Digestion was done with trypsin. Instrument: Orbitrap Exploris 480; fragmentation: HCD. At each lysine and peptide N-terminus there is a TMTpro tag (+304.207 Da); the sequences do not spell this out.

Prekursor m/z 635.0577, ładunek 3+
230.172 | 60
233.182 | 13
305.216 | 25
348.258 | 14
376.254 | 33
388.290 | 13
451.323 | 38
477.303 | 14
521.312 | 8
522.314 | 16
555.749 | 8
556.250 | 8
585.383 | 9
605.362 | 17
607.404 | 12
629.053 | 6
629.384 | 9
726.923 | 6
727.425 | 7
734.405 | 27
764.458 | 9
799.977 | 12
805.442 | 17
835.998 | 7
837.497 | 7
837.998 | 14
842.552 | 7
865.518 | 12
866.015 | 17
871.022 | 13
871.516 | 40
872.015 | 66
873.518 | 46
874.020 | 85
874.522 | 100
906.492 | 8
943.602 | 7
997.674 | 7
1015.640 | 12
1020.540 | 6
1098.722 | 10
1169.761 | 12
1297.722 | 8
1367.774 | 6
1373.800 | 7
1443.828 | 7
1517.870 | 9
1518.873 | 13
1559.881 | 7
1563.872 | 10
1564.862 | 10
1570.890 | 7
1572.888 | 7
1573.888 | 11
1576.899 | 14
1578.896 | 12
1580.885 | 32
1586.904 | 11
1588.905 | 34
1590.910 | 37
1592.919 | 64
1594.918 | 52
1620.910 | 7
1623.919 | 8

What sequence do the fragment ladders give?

Charge 3+ and m/z 635.0577 put the neutral mass of the precursor at 1902.151 Da.

y ladder, starting at 19.018 for water plus a proton, read from the C-terminus:
y1 451.323: +432.305 = K(+304.21)
y3 997.674: +546.351 = a gap that may be K(+304.21) + N (this step gives no order)
y4 1098.722: +101.048 = T
y5 1169.761: +71.039 = A
Between the last y ion and the whole peptide (MH+): 733.40 = an unread stretch

b ladder (N-terminus first), start = proton (1.007):
b1 376.254: +375.247 = A with the terminal +304.21
b2 477.303: +101.049 = T
b3 605.362: +128.059 = Q
b4 734.405: +129.043 = E
b5 805.442: +71.037 = A
b6 906.492: +101.050 = T
b7 1020.540: +114.048 = N
Last b -> MH+ - H2O (whole peptide): 864.61 = a gap consistent with K(+304.21) + K(+304.21)

The complement of y 451.323 lies 432.30 from b 1020.540: K(+304.21)

It matches ATQEATNKK, which is 1902.136 Da by calculation.

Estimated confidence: 99%
Fragment assignments:
* 451.323 = y1
* 376.254 = b1
* 734.405 = b4
* 305.216 = cleaved tag
* 605.362 = b3
* 805.442 = b5
* 348.258 = a1
* 477.303 = b2
* 1169.761 = y5
* 1098.722 = y4
* 585.383 = y5^2
* 629.384 = prec-NH3^3
* 764.458 = y8^2
* 906.492 = b6
* 997.674 = y3
* 727.425 = b8^2+i
* 629.053 = prec-H2O^3
* 726.923 = b8^2
* 1020.540 = b7